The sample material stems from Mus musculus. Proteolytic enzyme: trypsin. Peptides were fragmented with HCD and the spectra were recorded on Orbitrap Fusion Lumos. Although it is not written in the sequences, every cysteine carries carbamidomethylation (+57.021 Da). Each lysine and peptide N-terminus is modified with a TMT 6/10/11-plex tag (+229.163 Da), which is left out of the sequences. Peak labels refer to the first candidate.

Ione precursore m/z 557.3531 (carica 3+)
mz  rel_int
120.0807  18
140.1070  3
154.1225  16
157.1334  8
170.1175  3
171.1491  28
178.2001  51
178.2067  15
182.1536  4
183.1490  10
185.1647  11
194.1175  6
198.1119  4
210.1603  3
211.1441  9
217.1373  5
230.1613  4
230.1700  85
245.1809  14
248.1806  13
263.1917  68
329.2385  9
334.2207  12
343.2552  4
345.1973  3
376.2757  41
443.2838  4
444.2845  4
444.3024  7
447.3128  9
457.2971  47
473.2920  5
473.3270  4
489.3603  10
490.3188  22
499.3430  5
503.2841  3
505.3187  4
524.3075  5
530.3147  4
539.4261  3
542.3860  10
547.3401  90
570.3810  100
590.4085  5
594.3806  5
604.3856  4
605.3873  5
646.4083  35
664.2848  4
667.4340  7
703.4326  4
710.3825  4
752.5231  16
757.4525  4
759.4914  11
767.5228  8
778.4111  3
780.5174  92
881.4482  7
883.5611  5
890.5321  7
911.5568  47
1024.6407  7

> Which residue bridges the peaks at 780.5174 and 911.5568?
gap=131.0394; residue=methionine (M); residue mass=131.0405

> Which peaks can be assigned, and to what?
int. IP-CO 183.1490
int. IP 211.1441
cleaved tag 230.1700
b_1+ 329.2385
y_1+ 376.2757
b_2+ 457.2971
y_2-NH3+ 473.2920
y_2+ 490.3188
y_3-NH3+ 530.3147
a_3+ 542.3860
y_3+ 547.3401
b_3+ 570.3810
y_4+ 646.4083
b_4+ 667.4340
a_5+ 752.5231
y_5+ 759.4914
b_5+ 780.5174
a_6+ 883.5611
y_6+ 890.5321
b_6+ 911.5568
b_7+ 1024.6407

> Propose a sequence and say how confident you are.
VQIPIMLVGNK (confidence 0.99)